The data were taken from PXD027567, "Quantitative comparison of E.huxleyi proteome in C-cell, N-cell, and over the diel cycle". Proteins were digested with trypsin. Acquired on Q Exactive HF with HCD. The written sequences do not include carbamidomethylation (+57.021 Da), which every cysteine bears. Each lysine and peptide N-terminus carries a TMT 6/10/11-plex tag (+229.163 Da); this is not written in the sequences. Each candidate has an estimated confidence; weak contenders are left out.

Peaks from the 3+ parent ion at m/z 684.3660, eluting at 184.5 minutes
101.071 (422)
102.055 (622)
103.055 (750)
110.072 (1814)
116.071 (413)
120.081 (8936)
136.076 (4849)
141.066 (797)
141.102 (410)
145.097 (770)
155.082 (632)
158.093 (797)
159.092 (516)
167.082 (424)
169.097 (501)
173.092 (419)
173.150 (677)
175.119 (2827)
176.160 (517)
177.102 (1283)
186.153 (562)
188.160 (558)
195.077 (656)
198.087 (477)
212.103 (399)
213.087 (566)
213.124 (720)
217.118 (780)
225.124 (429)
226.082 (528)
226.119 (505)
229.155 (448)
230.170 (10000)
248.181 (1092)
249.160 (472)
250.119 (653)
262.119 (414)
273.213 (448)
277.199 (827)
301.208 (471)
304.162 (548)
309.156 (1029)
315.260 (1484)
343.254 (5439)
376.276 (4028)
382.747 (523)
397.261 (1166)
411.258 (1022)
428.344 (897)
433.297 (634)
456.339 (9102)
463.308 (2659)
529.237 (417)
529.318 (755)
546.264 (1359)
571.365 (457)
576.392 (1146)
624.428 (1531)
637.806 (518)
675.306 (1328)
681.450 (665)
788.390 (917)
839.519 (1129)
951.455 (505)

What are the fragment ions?
175.119: y1 +R
304.162: y2 +E
546.264: y4 +NQ
675.306: y5 +E
788.390: y6 +L
951.455: y7 +Y
343.254: b1 +L
456.339: b2 +I
624.428: b4 +PA
681.450: b5 +G
839.519: b7 +TG
158.093: y1-NH3
529.237: y4-NH3
315.260: a1
428.344: a2
141.102: internal PA-CO
169.097: internal PA
226.119: internal PAG
262.119: internal FN
101.071: imm(Q)
102.055: imm(E)
120.081: imm(F)
136.076: imm(Y)
230.170: intact tag

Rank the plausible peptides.
LIPAGTGFNYLENQER [almost certain, 99%]